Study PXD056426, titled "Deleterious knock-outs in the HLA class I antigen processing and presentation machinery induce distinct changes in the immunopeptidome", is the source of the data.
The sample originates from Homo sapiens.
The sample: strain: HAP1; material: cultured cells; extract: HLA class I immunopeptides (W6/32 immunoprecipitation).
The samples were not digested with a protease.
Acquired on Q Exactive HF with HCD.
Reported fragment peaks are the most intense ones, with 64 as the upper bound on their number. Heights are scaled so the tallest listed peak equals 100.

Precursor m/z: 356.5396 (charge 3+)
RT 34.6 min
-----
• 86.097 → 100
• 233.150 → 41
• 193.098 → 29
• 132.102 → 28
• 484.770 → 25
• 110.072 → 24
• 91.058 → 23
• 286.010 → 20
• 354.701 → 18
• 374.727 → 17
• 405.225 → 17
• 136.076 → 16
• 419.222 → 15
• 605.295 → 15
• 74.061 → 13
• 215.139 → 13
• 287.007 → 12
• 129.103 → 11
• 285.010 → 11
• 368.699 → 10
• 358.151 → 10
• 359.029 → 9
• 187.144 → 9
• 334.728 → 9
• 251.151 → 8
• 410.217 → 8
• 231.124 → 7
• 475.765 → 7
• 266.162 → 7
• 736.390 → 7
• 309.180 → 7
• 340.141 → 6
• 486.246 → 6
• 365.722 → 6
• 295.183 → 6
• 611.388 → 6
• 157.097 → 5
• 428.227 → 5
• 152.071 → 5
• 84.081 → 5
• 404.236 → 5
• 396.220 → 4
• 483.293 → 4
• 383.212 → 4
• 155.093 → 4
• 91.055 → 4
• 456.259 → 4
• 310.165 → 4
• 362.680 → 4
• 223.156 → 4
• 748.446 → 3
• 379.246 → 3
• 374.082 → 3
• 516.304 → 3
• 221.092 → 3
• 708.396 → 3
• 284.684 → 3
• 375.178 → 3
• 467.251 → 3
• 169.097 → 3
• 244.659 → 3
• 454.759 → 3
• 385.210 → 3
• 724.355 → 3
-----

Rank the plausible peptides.
VGYHKHITL
Chance of being right: 99%
Runners-up: none close

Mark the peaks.
132.102 -> y1, 233.150 -> y2, 483.293 -> y4, 611.388 -> y5, 748.446 -> y6, 374.727 -> y6 2+, 456.259 -> y7 2+, 484.770 -> y8 2+, 157.097 -> b2, 215.139 -> y2-H2O, 365.722 -> y6-H2O 2+, 475.765 -> y8-H2O 2+, 129.103 -> a2, 193.098 -> GY-CO internal, 221.092 -> GY internal, 223.156 -> HI-CO internal, 251.151 -> HI internal, 266.162 -> HK internal, 358.151 -> GYH internal, 379.246 -> KHI internal, 486.246 -> GYHK internal, 516.304 -> HKHI internal, 74.061 -> imm(T), 84.081 -> imm(K-NH3), 86.097 -> imm(L/I), 110.072 -> imm(H), 136.076 -> imm(Y)